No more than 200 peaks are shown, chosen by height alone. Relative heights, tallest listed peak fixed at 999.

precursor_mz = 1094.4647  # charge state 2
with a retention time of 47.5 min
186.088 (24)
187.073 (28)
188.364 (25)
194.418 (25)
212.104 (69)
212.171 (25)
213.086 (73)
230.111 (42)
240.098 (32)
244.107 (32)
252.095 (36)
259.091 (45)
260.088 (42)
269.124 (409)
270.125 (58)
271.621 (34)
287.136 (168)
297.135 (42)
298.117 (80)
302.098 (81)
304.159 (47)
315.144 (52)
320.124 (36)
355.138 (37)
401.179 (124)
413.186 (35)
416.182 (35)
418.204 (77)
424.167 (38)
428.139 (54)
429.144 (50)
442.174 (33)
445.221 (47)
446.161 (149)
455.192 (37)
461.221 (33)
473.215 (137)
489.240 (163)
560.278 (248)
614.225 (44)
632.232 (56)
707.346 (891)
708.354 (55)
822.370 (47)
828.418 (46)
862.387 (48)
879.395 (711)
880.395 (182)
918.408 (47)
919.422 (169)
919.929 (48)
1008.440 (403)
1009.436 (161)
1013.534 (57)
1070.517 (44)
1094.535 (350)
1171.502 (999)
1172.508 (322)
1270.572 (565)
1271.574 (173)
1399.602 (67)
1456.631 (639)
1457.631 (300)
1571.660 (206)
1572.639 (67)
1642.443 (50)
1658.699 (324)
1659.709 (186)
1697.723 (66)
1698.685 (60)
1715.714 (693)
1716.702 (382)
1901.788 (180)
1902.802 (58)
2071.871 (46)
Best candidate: GTQWGSDGEVYEGDFAANER (very high)
Elemental formula: C93H130N26O36
Monoisotopic mass: 2186.9141 Da
Matched intensity: 79%
Backbone bonds with an ion: 16 of 19
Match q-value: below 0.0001
Protein: MORN repeat-containing protein 3 (LMXM_31_0420, E9B2G3)
Taxon: Leishmania mexicana
Measured neutral mass: 2186.915 Da
Order taken from the database: G1-Q3, E19-R20
Annotated peaks: 186.09 -> internal AN, 187.07 -> internal GE, 212.10 -> internal TQ-H2O, 230.11 -> internal TQ, 244.11 -> internal WG, 260.09 -> internal GSD, 269.12 -> b3-H2O, 270.13 -> b3-H2O M+1, 287.14 -> b3, 302.10 -> internal DGE, 304.16 -> y2, 315.14 -> internal QW, 320.12 -> internal GDF, 401.18 -> y3-NH3, 418.20 -> y3, 445.22 -> a4, 473.22 -> b4, 489.24 -> y4, 560.28 -> y5, 707.35 -> y6, 708.35 -> y6 M+1, 822.37 -> y7, 879.40 -> y8, 880.40 -> y8 M+1, 1008.44 -> y9, 1009.44 -> y9 M+1, 1171.50 -> y10, 1172.51 -> y10 M+1, 1270.57 -> y11, 1271.57 -> y11 M+1, 1399.60 -> y12, 1456.63 -> y13, 1457.63 -> y13 M+1, 1571.66 -> y14, 1658.70 -> y15, 1659.71 -> y15 M+1, 1697.72 -> y16-H2O, 1698.69 -> y16-NH3, 1715.71 -> y16, 1901.79 -> y17, 1902.80 -> y17 M+1

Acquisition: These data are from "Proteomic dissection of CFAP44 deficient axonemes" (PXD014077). The biological material was derived from Leishmania mexicana MHOM/GT/2001/U1103. Protein cleavage by trypsin. Mass spectrometer: Q Exactive. Fragmentation method: HCD.